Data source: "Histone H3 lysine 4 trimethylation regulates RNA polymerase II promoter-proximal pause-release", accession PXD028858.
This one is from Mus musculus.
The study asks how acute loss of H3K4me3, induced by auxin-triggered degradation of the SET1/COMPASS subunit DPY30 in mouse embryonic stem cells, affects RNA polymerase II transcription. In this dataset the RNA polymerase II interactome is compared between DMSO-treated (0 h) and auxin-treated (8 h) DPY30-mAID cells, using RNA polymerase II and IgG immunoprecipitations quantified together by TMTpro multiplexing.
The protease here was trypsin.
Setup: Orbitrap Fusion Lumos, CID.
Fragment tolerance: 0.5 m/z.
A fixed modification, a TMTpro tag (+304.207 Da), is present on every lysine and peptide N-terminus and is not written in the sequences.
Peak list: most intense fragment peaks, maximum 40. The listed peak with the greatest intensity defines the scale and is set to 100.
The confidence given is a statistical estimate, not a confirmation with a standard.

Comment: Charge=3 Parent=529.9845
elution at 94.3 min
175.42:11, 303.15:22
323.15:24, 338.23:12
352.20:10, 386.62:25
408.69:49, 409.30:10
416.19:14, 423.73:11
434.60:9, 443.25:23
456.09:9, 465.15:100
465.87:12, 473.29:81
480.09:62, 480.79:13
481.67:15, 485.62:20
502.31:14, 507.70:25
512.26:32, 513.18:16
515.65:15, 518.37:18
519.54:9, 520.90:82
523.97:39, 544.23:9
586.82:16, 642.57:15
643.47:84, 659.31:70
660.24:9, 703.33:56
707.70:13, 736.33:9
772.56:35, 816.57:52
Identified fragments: 465.15 b6 2+ | 643.47 b9 2+ | 659.31 y5 | 703.33 b4 | 816.57 b5 | 408.69 b5 2+ | 523.97 p-H2O 3+ | 772.56 y6 | 386.62 y6 2+ | 443.25 y7 2+ | 303.15 y2 | 586.82 b8 2+ | 416.19 y3 | 707.70 b10 2+ | 544.23 y4 | 660.24 y5 isotope
Call: IDGLLIDQIQR (confidence 99%)
Theoretical neutral mass: 1586.9316 Da
Share of listed intensity explained: 54%
Organism: Mus musculus